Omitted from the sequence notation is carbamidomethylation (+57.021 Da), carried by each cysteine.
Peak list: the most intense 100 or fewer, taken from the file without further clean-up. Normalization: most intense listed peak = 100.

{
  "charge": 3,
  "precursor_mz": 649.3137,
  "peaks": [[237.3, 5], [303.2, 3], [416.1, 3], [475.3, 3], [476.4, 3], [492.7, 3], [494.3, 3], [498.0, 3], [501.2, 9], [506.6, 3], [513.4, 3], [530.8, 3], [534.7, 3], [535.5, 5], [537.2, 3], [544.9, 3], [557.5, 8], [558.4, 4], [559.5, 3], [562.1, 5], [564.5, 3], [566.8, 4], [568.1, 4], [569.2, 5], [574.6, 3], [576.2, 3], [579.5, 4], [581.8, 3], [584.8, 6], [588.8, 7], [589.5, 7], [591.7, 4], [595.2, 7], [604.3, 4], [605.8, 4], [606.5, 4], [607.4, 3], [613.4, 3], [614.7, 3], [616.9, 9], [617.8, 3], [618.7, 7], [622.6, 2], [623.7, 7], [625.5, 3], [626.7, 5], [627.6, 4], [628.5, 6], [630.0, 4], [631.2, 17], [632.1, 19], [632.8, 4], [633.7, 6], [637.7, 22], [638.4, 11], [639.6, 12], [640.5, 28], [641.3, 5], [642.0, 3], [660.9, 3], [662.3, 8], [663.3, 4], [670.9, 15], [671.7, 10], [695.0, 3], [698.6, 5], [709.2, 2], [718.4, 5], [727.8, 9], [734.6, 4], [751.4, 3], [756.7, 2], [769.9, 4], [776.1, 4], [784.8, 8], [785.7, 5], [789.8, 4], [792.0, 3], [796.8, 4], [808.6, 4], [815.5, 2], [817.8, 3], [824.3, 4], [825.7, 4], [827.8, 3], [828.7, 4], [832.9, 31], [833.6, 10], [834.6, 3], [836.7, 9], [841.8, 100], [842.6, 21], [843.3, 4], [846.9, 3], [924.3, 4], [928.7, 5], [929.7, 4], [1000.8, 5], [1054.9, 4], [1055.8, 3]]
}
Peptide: TYNNIDLNLDADHGDKK
Confidence: fairly confident
Elemental formula: C82H128N24O31
Theoretical neutral mass: 1944.9177 Da
Precursor error: +0.8 ppm
Matched intensity: 25%
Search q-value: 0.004
Measured neutral mass: 1944.919 Da
Order not fixed by the main ion series: T1-Y2, D6-D15
Assignments:
m/z 670.9: y12^2
m/z 727.8: y13^2
m/z 841.8: y15^2
m/z 836.7: b15^2
m/z 832.9: y15-H2O^2 or y15-NH3^2

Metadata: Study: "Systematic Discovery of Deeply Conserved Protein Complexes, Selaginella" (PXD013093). Material from Selaginella moellendorffii was analysed. The digesting enzyme was trypsin. Note that the instrument was Orbitrap Fusion Lumos. Fragment masses are of low resolution, good to about 0.5 m/z.